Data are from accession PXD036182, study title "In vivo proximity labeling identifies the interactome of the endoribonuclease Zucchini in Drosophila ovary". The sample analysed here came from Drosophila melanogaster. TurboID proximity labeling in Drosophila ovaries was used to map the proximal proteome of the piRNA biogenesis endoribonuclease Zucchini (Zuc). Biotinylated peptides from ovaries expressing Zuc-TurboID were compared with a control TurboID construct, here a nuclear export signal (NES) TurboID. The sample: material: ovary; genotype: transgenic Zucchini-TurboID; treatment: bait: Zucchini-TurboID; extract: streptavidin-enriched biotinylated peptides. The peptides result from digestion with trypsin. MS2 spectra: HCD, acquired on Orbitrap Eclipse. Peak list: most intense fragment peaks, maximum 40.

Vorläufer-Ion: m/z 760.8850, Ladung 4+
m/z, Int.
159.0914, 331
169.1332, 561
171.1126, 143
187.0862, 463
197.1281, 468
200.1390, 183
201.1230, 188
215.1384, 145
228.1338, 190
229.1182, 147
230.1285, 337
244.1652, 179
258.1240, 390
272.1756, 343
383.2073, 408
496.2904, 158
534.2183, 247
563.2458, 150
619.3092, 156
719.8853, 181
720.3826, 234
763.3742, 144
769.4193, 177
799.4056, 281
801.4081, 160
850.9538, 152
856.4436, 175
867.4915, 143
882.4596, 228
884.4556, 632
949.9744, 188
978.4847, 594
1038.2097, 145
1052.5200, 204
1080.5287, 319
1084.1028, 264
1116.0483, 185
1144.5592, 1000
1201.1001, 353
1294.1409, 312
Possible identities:
#1 AWPVWLGAGFGMGIAYRTC(cam)EKDLNSLK (high, 90%)
Modified residues: carbamidomethylation on C19; Theoretical neutral mass: 3039.5099 Da; Matched intensity: 67%; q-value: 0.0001; Species: Drosophila melanogaster; Observed mass: 3039.511 Da; Order not shown by the fragments: A1-W2, P3-V4, G9-F10, G13-I14, A15-K27
Annotation: 159.0914 [imm W]; 169.1332 [internal PV-CO]; 171.1126 [internal LG]; 197.1281 [internal PV]; 200.1390 [internal LN-CO]; 201.1230 [internal SL]; 228.1338 [internal LN]; 229.1182 [internal DL]; 230.1285 [a2]; 258.1240 [b2]; 383.2073 [internal WPV]; 496.2904 [internal PVWL]; 763.3742 [y21 3+]; 799.4056 [y13 2+]; 884.4556 [y15 2+]; 949.9744 [y16 2+]; 978.4847 [y17 2+]; 1080.5287 [y19 2+]; 1116.0483 [y20 2+]; 1144.5592 [y21 2+]; 1201.1001 [y22 2+]; 1294.1409 [y23 2+]